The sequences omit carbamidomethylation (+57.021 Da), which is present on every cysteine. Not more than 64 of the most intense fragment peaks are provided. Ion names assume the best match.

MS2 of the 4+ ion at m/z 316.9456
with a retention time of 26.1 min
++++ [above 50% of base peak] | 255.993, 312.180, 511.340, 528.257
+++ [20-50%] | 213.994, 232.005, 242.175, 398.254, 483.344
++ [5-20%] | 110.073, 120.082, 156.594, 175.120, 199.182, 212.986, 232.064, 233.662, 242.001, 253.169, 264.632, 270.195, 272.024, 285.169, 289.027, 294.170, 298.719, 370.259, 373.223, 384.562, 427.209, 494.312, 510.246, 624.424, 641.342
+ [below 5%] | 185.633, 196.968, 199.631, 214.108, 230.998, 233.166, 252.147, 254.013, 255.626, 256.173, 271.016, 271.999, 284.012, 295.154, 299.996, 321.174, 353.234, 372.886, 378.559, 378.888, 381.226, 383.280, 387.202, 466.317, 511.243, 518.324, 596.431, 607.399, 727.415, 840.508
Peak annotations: y1 = 175.12; y2 = 312.18; y2^2 = 156.59; y3 = 427.21; y3^2 = 214.11; y4 = 528.26; y4^2 = 264.63; y5 = 641.34; y5^2 = 321.17; y6^3 = 252.15; y9^3 = 384.56; b3 = 383.28; b4 = 511.34; b4^2 = 256.17; b5 = 624.42; y2-18 = 294.17; y2-17 = 295.15; y4-18 = 510.25; y4-18^2 = 255.63; b4-17 = 494.31; b5-17 = 607.40; a2 = 199.18; a4 = 483.34; a5 = 596.43; int LR = 270.20; int RQ = 285.17; int LRQ = 398.25; immonium H = 110.07
Peptide call: LLRQIITDHR (good, 95%)
Elemental formula: C55H97N19O15
Cleavages seen: 8 of 9
Source protein: Translation initiation factor eIF2B subunit beta (EIF2B2, P49770)
Residues whose order the peaks leave open: L2-R3

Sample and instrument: Biological source: Homo sapiens. Fragmentation by HCD.